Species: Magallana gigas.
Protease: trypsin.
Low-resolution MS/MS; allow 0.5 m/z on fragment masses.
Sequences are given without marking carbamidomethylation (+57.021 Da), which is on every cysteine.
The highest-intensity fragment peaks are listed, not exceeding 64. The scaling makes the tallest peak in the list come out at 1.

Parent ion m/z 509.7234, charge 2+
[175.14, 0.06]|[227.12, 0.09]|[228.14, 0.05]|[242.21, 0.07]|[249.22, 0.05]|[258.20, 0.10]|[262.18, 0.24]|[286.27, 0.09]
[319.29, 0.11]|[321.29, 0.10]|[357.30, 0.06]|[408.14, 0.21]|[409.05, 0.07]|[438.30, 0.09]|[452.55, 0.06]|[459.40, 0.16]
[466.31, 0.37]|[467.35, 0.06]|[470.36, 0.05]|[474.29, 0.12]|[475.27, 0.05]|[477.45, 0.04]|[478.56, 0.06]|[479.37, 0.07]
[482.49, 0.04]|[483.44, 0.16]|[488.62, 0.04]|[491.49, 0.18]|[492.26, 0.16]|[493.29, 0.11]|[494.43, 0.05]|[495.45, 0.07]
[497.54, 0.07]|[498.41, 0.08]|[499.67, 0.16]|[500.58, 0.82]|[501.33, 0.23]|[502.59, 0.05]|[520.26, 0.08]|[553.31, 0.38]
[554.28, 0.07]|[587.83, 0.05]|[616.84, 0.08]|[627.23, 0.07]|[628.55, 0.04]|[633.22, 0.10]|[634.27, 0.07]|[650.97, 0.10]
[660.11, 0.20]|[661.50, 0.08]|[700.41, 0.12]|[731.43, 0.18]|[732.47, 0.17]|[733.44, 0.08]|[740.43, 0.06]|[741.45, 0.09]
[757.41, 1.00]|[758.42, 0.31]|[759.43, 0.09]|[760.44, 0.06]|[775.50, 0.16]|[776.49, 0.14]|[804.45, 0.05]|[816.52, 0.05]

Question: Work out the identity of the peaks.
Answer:
175.14  y1
466.31  y4
757.41  y7
459.40  y8(2+)
262.18  b2
740.43  y7-NH3
438.30  a4
319.29  y3 or b3
553.31  y5 or b5
700.41  y6 or b6
500.58  parent-H2O(2+)
467.35  y4 M+1
758.42  y7 M+1

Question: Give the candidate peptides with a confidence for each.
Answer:
1. TCGFSFSGR: high, 99%

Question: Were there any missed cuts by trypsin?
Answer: No site was missed.